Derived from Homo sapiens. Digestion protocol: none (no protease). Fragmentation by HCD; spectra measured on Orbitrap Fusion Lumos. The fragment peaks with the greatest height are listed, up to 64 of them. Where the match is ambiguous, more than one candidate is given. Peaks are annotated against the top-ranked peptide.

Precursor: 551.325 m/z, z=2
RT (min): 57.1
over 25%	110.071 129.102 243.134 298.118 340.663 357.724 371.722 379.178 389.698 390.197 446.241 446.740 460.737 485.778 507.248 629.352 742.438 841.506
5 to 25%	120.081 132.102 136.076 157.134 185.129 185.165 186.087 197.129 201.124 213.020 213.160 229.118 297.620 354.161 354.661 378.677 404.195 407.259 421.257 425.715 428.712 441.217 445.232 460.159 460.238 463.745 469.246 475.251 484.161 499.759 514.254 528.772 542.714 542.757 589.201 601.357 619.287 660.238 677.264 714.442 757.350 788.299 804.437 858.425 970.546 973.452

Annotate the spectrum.
132.102 is y1 | 804.437 is y7 | 185.129 is b2 | 629.352 is b6 | 742.438 is b7 | 371.722 is b7^2+ | 841.506 is b8 | 421.257 is b8^2+ | 970.546 is b9 | 485.778 is b9^2+ | 243.134 is y2-H2O | 157.134 is a2 | 601.357 is a6 | 714.442 is a7 | 445.232 is int. LHGH | 110.071 is imm H

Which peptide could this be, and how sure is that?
{"ALLHGHIVEL": 0.99}

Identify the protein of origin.
Glycerol-3-phosphate acyltransferase 1, mitochondrial (GPAM, Q9HCL2), residues 294 to 303.

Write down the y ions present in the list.
y1 and y7.

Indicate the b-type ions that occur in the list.
b2, b6, b7, b8 and b9.

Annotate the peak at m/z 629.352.
The ion b6 accounts for m/z 629.352: the first 6 residues (ALLHGH), charge 1+.